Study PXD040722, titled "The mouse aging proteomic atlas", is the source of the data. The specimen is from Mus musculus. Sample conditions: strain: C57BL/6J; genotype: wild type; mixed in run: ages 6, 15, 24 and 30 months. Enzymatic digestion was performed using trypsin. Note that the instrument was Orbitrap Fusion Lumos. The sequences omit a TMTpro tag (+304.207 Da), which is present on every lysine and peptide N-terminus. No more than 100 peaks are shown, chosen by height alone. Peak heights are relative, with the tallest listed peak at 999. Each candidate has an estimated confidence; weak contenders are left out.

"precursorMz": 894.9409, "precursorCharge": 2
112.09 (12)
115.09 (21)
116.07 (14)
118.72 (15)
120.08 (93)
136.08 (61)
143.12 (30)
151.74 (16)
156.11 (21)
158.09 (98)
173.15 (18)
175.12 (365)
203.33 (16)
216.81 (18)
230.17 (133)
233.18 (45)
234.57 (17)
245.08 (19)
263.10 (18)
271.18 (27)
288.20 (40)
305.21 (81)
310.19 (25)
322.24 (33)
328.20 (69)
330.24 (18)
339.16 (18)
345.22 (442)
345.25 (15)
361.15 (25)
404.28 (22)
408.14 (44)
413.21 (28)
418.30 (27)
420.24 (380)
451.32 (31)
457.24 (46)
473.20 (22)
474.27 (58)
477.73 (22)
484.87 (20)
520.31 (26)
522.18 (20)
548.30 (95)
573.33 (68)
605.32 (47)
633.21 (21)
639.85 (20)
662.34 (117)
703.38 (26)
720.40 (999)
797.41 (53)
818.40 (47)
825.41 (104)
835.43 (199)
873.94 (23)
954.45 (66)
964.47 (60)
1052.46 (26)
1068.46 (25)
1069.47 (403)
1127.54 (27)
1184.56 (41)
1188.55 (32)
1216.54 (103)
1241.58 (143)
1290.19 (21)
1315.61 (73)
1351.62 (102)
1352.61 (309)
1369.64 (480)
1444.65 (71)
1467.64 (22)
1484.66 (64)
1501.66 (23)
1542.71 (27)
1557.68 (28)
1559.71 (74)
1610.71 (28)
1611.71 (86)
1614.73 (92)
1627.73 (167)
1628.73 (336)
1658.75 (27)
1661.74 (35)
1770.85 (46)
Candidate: DQGGYEDFVEGLR
Est. probability: 0.99
PTMs: only the fixed ones; Chemical formula: C72[13C]7H118N18[15N]2O27; Monoisotopic mass: 1787.8651 Da; Mass error: +1.2 ppm; Bonds covered: 12 of 12; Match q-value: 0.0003; Protein match: Myosin light chain 1/3, skeletal muscle isoform (Myl1, P05977); Protein's organism: Mus musculus; Precursor neutral mass: 1787.867 Da; Order not shown by the fragments: none
Fragment matches:
| m/z | ion |
|---|---|
| 112.09 | imm R-NH3 |
| 120.08 | imm F |
| 136.08 | imm Y |
| 158.09 | y1-NH3 |
| 175.12 | y1 |
| 245.08 | internal ED |
| 263.10 | internal DF |
| 271.18 | y2-NH3 |
| 288.20 | y2 |
| 305.21 | whole tag |
| 328.20 | y3-NH3 |
| 345.22 | y3 |
| 408.14 | internal YED |
| 420.24 | b1 |
| 457.24 | y4-NH3 |
| 474.27 | y4 |
| 520.31 | a2 |
| 548.30 | b2 |
| 573.33 | y5 |
| 605.32 | b3 |
| 662.34 | b4 |
| 703.38 | y6-NH3 |
| 720.40 | y6 |
| 797.41 | a5 |
| 818.40 | y7-NH3 |
| 825.41 | b5 |
| 835.43 | y7 |
| 954.45 | b6 |
| 964.47 | y8 |
| 1052.46 | b7-NH3 |
| 1069.47 | b7 |
| 1127.54 | y9 |
| 1184.56 | y10 |
| 1188.55 | a8 |
| 1216.54 | b8 |
| 1241.58 | y11 |
| 1315.61 | b9 |
| 1351.62 | y12-H2O |
| 1352.61 | y12-NH3 |
| 1369.64 | y12 |
| 1444.65 | b10 |